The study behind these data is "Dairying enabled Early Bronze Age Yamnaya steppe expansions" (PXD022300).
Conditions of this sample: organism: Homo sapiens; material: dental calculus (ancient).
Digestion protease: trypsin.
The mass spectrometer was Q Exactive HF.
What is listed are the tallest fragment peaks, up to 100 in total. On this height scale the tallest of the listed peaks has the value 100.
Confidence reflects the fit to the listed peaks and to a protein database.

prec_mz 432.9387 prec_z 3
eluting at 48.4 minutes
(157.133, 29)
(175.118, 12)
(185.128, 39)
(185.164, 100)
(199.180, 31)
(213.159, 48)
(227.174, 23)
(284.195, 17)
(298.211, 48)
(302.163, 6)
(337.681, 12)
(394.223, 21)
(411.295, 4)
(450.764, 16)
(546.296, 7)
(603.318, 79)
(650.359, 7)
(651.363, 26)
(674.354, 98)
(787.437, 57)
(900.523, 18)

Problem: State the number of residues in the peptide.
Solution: A total of 13 residues.

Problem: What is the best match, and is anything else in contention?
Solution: VLAIILAGGEGKR
Confidence: confident, 99%

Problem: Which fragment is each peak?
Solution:
- 175.118: y1
- 546.296: y5
- 603.318: y6
- 302.163: y6++
- 674.354: y7
- 337.681: y7++
- 787.437: y8
- 394.223: y8++
- 900.523: y9
- 450.764: y9++
- 213.159: b2
- 284.195: b3
- 185.164: a2
- 157.133: int. LA-CO
- 185.128: int. LA
- 199.180: int. II-CO
- 227.174: int. II
- 298.211: int. LAI
- 411.295: int. LAII

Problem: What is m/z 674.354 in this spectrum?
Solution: That's y7 at m/z 674.354, in other words the last 7 residues (AGGEGKR), charge 1+.

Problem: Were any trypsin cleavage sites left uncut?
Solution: The count is 1, after K12.

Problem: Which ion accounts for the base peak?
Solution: At m/z 185.164: a2, corresponding to the first 2 residues (VL), charge 1+, minus CO.

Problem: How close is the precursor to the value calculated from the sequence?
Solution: m/z (calc) = 432.9381; error = +1.3 ppm.